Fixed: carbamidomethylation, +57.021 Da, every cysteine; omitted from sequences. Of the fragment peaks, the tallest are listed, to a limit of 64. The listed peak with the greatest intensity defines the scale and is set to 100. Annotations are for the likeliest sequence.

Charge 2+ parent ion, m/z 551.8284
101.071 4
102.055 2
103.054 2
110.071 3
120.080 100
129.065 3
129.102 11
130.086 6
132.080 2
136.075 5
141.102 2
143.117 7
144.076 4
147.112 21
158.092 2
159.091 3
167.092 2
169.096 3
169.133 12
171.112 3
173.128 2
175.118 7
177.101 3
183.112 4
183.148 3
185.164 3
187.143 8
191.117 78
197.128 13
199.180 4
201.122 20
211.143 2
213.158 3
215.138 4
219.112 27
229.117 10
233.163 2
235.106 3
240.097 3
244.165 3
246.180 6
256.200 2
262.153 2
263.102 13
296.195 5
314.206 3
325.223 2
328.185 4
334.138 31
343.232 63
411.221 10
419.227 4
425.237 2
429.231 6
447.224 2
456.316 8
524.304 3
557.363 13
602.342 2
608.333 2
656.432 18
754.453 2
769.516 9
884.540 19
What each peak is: 147.11 [y1 +K] | 246.18 [y2 +V] | 343.23 [y3 +P] | 456.32 [y4 +L] | 557.36 [y5 +T] | 656.43 [y6 +V] | 769.52 [y7 +I] | 884.54 [y8 +D] | 219.11 [b2 +AF] | 334.14 [b3 +D] | 447.22 [b4 +I] | 129.10 [y1-H2O] | 130.09 [y1-NH3] | 325.22 [y3-H2O] | 191.12 [a2] | 419.23 [a4] | 169.13 [internal PV-CO] | 173.13 [internal VT-CO] | 183.11 [internal VT-H2O] | 183.15 [internal LP-CO] | 185.16 [internal IV-CO] | 187.14 [internal TL-CO] | 197.13 [internal PV] | 201.12 [internal VT] | 211.14 [internal LP] | 213.16 [internal IV] | 215.14 [internal TL] | 229.12 [internal DI] | 235.11 [internal FD-CO] | 263.10 [internal FD] | 296.20 [internal IVT-H2O] | 314.21 [internal IVT] | 328.19 [internal DIV] | 429.23 [internal DIVT] | 120.08 [Imm-F]
Possible identities:
- AFDIVTLPVK (99%)
Modified residues: none | Calculated mass: 1101.6434 Da | Backbone bonds with an ion: 8 of 9 | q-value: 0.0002

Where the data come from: Digestion enzyme: trypsin. Fragment spectra were generated by HCD and measured on Q Exactive HF.